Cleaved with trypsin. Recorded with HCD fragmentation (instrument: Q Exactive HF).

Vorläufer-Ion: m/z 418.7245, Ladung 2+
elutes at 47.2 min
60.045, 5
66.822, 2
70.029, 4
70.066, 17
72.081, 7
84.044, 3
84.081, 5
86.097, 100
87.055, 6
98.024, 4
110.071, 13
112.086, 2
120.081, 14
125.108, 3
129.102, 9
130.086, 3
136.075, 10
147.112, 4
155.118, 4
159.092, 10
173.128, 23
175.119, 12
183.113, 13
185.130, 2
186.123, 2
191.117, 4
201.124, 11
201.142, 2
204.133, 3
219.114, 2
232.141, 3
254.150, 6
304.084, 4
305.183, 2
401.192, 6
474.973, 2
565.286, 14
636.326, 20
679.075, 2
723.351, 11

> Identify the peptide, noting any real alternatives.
{"LSAFWGR": "secure, 98%"}

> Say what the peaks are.
175.119 y(1)
232.141 y(2)
565.286 y(4)
636.326 y(5)
723.351 y(6)
201.124 b(2)
401.192 y(3)-NH3
183.113 b(2)-H2O
254.150 b(3)-H2O
173.128 a(2)
191.117 int(AF-CO)
219.114 int(AF)
60.045 immonium S
86.097 immonium L/I
112.086 immonium R-NH3
120.081 immonium F
159.092 immonium W

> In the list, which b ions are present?
b2.